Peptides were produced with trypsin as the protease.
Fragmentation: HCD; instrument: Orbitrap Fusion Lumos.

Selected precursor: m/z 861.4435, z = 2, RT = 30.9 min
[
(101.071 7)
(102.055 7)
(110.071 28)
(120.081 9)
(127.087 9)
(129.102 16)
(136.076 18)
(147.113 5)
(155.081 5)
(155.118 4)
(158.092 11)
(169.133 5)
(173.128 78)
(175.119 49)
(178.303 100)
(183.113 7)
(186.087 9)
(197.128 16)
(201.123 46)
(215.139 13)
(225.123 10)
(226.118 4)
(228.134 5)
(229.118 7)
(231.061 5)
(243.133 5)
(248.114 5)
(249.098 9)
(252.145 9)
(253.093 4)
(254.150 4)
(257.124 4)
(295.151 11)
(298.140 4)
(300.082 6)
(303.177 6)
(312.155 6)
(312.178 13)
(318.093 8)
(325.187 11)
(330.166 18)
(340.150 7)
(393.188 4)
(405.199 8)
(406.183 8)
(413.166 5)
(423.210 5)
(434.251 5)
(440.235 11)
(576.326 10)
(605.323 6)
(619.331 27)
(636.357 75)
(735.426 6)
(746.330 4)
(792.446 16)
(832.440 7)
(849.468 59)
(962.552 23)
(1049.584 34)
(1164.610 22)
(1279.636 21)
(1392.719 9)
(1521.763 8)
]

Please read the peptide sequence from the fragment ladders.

The precursor has m/z 861.4435 and charge 2+, which gives a neutral mass of 1720.872 Da.

y series, reading in from the C-terminus, initial value water plus a proton (19.018):
y1 175.119: +156.101 = R
y2 312.178: +137.059 = H
y3 440.235: +128.057 = Q
y5 636.357: +196.122 = a gap that fits P + V (order open)
y6 735.426: +99.069 = V
y7 792.446: +57.020 = G
y8 849.468: +57.022 = G
y9 962.552: +113.084 = L/I
y10 1049.584: +87.032 = S
y11 1164.610: +115.026 = D
y12 1279.636: +115.026 = D
y13 1392.719: +113.083 = L/I
y14 1521.763: +129.044 = E
Between the last y ion and the whole peptide (MH+): 200.12 = a gap that fits L/I + S, or T + V (order open)

b ions read from the N-terminal end; the starting point is a proton (1.007):
b2 201.123: +200.116 = a gap that fits L/I + S, or T + V (order open)
b3 330.166: +129.043 = E

These singly charged ions give only part of the sequence: <gap 200.116>ELDDSLGGV<gap 196.122>QHR. Leu and Ile weigh the same, so both are written L.

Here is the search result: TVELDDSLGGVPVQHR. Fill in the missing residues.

200.116 = TV (calculated 200.116)
196.122 = PV (calculated 196.121)
Total: 1720.874 Da calculated, 1720.872 Da from the precursor.

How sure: confident, 99%
Annotated peaks:
y1: 175.119
y2: 312.178
y3: 440.235
y5: 636.357
y6: 735.426
y7: 792.446
y8: 849.468
y9: 962.552
y10: 1049.584
y11: 1164.610
y12: 1279.636
y13: 1392.719
y14: 1521.763
b2: 201.123
b3: 330.166
y1-17: 158.092
y2-17: 295.151
y3-17: 423.210
y5-17: 619.331
y8-17: 832.440
b2-18: 183.113
b3-18: 312.155
a2: 173.128
internal VP-28: 169.133
internal VP: 197.128
internal EL-28: 215.139
internal EL-18: 225.123
internal VQ: 228.134
internal VE: 229.118
internal DD: 231.061
internal EL: 243.133
internal GVP: 254.150
internal DDS-18: 300.082
internal DDS: 318.093
internal PVQ: 325.187
Imm-Q: 101.071
Imm-E: 102.055
Imm-H: 110.071